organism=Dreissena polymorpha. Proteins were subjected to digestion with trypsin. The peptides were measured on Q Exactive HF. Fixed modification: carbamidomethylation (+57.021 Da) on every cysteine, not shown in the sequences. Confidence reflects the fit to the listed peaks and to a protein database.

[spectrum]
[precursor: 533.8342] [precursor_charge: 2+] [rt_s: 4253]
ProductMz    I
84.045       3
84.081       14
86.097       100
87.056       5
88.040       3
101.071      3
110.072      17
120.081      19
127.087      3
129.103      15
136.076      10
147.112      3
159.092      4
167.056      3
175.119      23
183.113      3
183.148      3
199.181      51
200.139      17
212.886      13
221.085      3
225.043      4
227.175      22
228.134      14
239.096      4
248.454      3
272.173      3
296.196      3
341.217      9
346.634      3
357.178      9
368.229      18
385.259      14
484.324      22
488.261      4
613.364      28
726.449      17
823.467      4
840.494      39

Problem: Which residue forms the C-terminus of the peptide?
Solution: Arginine (R).

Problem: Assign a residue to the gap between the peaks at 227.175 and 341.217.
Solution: They sit 114.042 apart, and that matches asparagine (N) (residue mass 114.043).

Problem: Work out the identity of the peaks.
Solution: immonium L/I (86.097), a2 (199.181), y7 (840.494), y5 (613.364), y1 (175.119), y4 (484.324), b2 (227.175), y3-17 (368.229), LN-28 internal (200.139), y6 (726.449), LN internal (228.134), y3 (385.259), NIE internal (357.178), b3 (341.217), immonium N (87.056), y7-17 (823.467), immonium E-18 (84.045)

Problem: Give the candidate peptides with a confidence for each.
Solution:
#1 LLNIEVPLR: secure, 99%

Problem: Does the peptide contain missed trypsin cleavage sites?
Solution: It has none.

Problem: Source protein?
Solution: Complex I-49kD (DPMN_058193, A0A9D4C1B5), residues 162 to 170.